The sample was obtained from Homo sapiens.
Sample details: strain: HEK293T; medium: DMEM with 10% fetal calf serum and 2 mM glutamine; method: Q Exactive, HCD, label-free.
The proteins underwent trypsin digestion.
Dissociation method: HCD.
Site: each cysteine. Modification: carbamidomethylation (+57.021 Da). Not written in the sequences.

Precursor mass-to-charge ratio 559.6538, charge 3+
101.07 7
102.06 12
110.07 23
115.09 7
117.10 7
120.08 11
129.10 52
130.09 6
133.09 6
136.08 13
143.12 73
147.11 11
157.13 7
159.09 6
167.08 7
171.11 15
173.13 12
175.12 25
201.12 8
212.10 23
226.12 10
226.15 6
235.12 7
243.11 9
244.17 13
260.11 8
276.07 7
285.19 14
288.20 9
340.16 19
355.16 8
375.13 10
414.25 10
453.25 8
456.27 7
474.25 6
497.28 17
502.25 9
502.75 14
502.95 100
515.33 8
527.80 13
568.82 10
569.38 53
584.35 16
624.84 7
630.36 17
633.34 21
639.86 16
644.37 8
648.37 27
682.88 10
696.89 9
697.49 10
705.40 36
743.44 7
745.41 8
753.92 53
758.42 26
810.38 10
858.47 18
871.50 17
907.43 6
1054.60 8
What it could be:
- GIPNQLNQDKPALLR (99%)
Modified residues: none
Chemical formula: C73H125N23O22
Precursor mass error: +1.6 ppm
Bonds covered: 8 of 14
Source protein: SCL-interrupting locus protein (STIL, Q15468)
Protein positions: 487-501
Stretches of unproven order: G1-I2, N7-K10, P11-L13
Explained peaks: 101.07 imm(Q), 143.12 a2, 171.11 b2, 175.12 y1, 285.19 y5^2+, 288.20 y2, 340.16 int PNQ, 502.95 y13^3+, 527.80 y9^2+, 569.38 y5, 584.35 y10^2+, 639.86 y11-17^2+, 648.37 y11^2+, 696.89 y12-17^2+, 705.40 y12^2+, 745.41 y13-17^2+, 753.92 y13^2+, 1054.60 y9